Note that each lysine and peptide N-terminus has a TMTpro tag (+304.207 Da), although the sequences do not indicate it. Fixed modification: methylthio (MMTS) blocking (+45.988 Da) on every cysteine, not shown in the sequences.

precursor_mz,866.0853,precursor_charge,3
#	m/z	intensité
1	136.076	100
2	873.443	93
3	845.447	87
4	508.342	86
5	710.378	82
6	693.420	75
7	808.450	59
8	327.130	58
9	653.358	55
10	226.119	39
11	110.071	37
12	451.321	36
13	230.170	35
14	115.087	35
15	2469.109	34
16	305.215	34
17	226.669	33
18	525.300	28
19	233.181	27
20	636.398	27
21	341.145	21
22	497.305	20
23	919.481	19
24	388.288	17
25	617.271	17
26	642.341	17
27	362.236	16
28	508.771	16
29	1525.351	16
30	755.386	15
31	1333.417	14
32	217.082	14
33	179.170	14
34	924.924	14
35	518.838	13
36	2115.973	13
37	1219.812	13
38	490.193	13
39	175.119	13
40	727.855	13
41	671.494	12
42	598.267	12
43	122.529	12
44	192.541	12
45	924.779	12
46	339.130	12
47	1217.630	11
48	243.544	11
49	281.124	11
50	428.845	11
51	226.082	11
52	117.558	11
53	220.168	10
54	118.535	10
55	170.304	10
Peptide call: GYQGYPGGDYSGGPQDGGAGK
Assignment confidence: 0.99
Molecular formula: C101[13C]14H168N26[15N]4O38; Calculated monoisotopic mass: 2595.2487 Da; Bonds covered: 10 of 20; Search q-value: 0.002; Protein match: AT-rich interactive domain-containing protein 1A (ARID1A, O14497); Residues: 307-327; Species: Homo sapiens; Order not shown by the fragments: P6-Q15, G18-A19
What each peak is: 136.076: immonium Y; 226.119: internal-PQ; 305.215: intact tag; 327.130: internal-PGGD; 341.145: internal-PQD; 362.236: b1; 451.321: y1; 490.193: internal-PGGDY; 497.305: a2; 508.342: y2; 508.771: y8-17(2+); 525.300: b2; 636.398: y4; 653.358: b3; 693.420: y5; 710.378: b4; 808.450: y6; 845.447: a5; 873.443: b5; 919.481: y7-17

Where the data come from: Species of origin: Homo sapiens. Recorded for this sample: strain: LNCaP; material: nuclear lysate. Protein cleavage by trypsin. Fragmentation was carried out by HCD, with Orbitrap Exploris 480 as the instrument.